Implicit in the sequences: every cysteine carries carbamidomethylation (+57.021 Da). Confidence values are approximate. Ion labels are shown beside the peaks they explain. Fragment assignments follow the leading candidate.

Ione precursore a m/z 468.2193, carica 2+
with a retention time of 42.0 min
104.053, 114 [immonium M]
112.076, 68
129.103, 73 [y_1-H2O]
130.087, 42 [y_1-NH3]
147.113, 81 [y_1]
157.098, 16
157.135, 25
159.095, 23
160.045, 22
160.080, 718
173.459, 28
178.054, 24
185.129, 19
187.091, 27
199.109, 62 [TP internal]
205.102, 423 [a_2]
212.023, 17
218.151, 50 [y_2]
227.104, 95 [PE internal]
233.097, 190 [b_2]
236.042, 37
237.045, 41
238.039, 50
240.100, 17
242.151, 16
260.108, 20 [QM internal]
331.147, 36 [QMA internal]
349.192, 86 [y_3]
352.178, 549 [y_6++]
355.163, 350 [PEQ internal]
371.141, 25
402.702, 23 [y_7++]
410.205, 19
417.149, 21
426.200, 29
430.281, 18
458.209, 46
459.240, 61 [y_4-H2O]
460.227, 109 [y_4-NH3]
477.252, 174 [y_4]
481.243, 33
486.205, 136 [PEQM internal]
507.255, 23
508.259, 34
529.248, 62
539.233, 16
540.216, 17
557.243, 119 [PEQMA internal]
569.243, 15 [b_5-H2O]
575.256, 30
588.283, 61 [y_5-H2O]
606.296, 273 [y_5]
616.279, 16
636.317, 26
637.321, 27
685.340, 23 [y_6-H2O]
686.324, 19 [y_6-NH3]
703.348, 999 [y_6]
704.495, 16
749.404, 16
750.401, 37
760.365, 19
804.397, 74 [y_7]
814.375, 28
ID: MTPEQMAK
P(correct): 0.99
Also possible: none
Modified residues: none
Molecular formula: C38H66N10O13S2
Mass error: -1.3 ppm
Intensity explained: 71%
Backbone bonds with an ion: 7 of 7
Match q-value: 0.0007
From protein: Unconventional myosin-VI (MYO6, Q9UM54)
Protein positions: 1053-1060
Species: Homo sapiens
Residues whose order the peaks leave open: none

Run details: Taxonomy: Homo sapiens. Recorded for this sample: strain: Huh7.5; material: hepatoma cells; treatment: transfected with eYFP-ATZ; extract: GFP-Trap pull-down of eYFP-ATZ. The digestion used trypsin. The spectra were recorded with HCD fragmentation.